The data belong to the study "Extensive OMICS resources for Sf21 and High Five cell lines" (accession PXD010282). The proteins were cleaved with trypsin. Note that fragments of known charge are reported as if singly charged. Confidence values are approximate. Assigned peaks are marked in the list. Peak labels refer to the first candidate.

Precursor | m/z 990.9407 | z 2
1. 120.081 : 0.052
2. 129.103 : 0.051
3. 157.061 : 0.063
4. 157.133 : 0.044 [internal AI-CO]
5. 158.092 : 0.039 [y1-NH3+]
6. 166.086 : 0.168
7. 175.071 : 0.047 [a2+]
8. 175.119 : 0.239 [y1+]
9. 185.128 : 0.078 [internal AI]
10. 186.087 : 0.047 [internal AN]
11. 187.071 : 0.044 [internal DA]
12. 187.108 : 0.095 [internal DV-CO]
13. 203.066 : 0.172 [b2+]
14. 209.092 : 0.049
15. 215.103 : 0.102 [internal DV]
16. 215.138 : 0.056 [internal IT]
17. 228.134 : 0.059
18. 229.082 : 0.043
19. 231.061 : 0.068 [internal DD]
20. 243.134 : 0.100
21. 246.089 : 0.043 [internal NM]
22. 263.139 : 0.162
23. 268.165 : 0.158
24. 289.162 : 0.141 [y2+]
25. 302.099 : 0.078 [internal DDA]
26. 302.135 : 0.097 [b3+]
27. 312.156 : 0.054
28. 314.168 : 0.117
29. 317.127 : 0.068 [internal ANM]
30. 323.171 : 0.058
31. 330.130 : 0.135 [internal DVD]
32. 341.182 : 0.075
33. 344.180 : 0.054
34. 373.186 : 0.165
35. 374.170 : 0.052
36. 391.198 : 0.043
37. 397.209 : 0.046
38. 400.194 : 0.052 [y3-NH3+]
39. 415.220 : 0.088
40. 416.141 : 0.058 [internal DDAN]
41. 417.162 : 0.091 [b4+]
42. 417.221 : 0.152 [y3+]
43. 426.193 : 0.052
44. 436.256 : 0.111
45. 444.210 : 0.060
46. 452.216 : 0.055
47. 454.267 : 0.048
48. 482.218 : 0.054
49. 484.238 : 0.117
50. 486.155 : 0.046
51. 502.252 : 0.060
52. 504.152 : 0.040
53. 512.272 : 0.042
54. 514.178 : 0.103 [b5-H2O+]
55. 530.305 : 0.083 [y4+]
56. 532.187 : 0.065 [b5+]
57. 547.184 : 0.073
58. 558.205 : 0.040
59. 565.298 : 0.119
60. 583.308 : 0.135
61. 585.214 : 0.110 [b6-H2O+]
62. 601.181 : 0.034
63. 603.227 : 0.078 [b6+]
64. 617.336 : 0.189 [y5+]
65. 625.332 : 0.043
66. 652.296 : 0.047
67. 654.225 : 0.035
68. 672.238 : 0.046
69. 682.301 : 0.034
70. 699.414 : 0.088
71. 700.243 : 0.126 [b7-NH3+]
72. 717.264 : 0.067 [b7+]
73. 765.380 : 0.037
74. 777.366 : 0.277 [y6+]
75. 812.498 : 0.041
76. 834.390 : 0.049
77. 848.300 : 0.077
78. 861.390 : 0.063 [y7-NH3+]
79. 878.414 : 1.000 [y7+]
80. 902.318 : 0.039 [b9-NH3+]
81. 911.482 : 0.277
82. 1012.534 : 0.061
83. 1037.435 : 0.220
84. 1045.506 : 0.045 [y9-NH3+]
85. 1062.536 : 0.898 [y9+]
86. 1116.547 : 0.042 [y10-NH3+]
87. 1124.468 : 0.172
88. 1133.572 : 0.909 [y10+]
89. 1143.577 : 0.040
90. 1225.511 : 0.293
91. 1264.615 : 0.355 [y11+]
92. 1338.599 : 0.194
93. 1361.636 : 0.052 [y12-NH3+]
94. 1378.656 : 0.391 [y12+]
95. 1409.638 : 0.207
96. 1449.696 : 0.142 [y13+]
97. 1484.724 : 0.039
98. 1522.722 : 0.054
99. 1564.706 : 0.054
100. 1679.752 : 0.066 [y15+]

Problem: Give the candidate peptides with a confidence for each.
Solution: SDVDDANMAAITC[Carbamidomethyl]SLQNR
Assignment confidence: secure
Could also be: -

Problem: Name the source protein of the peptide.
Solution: Ribonucleoside-diphosphate reductase (LOC118281586, A0A9R0DJZ0, Spodoptera frugiperda), residues 778 to 795; number of other genes with the same peptide: 1.